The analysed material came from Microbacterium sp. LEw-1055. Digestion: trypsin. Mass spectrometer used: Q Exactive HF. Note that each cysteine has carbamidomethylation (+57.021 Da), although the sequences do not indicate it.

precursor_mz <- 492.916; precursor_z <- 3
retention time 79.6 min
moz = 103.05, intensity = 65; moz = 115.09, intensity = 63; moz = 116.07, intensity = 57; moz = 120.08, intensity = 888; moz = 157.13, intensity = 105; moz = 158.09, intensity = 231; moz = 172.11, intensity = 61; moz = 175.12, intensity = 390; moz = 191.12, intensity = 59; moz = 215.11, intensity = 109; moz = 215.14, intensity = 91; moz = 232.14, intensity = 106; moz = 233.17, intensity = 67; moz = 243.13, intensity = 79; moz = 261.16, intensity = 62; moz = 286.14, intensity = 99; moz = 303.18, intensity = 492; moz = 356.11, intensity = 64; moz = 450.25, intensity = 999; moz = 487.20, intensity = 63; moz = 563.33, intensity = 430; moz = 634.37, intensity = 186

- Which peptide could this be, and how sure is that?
  IEEDLGDAAIFAGR
Posterior probability: 0.99

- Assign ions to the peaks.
  120.08 -> imm. F; 158.09 -> y1-NH3; 175.12 -> y1; 215.11 -> y2-NH3; 215.14 -> a2; 232.14 -> y2; 233.17 -> internal-IF-CO; 243.13 -> b2; 261.16 -> internal-IF; 286.14 -> internal-DLG; 303.18 -> y3; 450.25 -> y4; 487.20 -> b4; 563.33 -> y5; 634.37 -> y6